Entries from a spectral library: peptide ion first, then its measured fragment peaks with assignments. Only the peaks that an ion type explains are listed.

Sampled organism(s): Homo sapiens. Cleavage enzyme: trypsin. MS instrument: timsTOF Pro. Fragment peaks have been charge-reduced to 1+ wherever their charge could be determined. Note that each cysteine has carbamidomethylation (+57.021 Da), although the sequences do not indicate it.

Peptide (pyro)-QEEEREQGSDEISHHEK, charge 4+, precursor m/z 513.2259
370.132=14.2 b3
413.211=21.3 y3
560.750=9.7 y10-H2O++
637.310=100.0 y5
638.248=9.5 b5-NH3
655.271=40.2 b5
750.392=33.9 y6
784.312=21.9 b6
879.436=20.2 y7
994.461=33.0 y8
1138.515=62.5 y10
1249.535=26.7 y11-NH3
1551.709=24.1 y13
1663.752=43.6 y14-NH3
1680.756=65.0 y14
1791.791=54.9 y15-H2O
1809.804=89.8 y15
1920.814=10.4 y16-H2O
Confidence: 99%

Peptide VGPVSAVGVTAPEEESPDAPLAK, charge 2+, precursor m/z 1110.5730
353.216=2.1 b4
422.234=1.3 b5-H2O
428.286=6.0 y4
493.273=5.2 b6-H2O
499.324=3.5 y5
511.288=13.0 b6
582.362=5.2 a7
592.344=3.1 b7-H2O
610.355=19.2 b7
639.381=1.7 a8
649.367=2.4 b8-H2O
667.377=11.3 b8
711.404=7.0 y7
738.454=3.1 a9
748.437=1.6 b9-H2O
766.447=20.5 b9
798.436=4.5 y8
849.484=3.4 b10-H2O
867.497=7.9 b10
920.523=8.1 b11-H2O
938.532=11.1 b11
1282.621=14.9 y12
1353.658=4.4 y13
1454.702=7.3 y14
1610.805=2.9 y16
2064.059=7.6 y21
2121.080=1.9 y22
2220.147=100.0 precursor
Confidence: 99%